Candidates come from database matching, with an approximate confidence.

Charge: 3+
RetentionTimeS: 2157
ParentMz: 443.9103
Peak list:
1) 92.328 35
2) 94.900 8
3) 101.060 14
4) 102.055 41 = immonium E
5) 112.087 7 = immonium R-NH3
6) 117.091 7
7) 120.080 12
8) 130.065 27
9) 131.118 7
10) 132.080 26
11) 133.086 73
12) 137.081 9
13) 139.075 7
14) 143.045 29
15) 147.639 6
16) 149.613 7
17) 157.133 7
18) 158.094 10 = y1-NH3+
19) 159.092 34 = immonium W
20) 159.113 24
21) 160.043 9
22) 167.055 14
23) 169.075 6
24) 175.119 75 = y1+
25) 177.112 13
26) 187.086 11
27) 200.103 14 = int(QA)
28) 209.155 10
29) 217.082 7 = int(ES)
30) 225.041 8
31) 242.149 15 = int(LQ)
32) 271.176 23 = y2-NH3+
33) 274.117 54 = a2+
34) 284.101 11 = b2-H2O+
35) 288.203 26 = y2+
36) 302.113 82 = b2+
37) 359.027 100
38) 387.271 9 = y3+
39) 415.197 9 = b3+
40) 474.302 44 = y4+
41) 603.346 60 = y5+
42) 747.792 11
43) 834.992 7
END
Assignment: DWLQAIESVIR (99%)
Theoretical neutral mass: 1328.7089 Da | Precursor mass error: +0.2 ppm | Intensity explained: 52% | Cleavages seen: 7 of 10 | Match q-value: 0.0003 | Precursor neutral mass: 1328.709 Da

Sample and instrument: Enzyme used for proteolysis: trypsin. The experiment used HCD for fragmentation.